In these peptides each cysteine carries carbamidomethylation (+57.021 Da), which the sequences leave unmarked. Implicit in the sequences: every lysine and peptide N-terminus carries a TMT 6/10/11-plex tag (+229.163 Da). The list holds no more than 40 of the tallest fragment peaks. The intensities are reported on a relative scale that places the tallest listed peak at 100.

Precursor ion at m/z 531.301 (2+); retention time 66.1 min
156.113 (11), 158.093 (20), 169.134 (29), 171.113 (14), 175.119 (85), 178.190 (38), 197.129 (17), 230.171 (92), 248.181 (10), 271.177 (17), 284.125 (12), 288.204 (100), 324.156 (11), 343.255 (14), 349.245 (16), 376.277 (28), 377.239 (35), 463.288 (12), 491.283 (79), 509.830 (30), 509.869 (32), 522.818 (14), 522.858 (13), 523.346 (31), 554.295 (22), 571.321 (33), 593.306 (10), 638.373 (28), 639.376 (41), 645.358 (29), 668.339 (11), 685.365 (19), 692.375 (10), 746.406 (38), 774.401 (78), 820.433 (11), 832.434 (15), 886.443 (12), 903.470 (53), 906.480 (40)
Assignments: {"175.12": "y1+ +R", "288.20": "y2+ +L", "571.32": "y5+ +PGE", "685.37": "y6+ +N", "377.24": "b1+ +F", "491.28": "b2+ +N", "645.36": "b4+ +PG", "774.40": "b5+ +E", "158.09": "y1-NH3+", "271.18": "y2-NH3+", "554.30": "y5-NH3+", "668.34": "y6-NH3+", "349.25": "a1+", "463.29": "a2+", "746.41": "a5+", "284.13": "int PGE", "230.17": "tag ion"}
First choice: FNPGELR
Estimated confidence: very high
Also possible: none
Monoisotopic mass: 1060.5868 Da
Share of listed intensity explained: 58%
Cleavages seen: 5 of 6
From protein: Transcription elongation regulator 1 (TCERG1, O14776)
Location: 14-20
Organism: Homo sapiens
Order not fixed by the main ion series: P3-G4

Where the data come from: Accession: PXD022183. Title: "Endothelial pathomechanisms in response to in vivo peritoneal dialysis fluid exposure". The sample was taken from Homo sapiens. Peptides were produced with trypsin as the protease. Mass spectrometer Q Exactive, fragmentation HCD.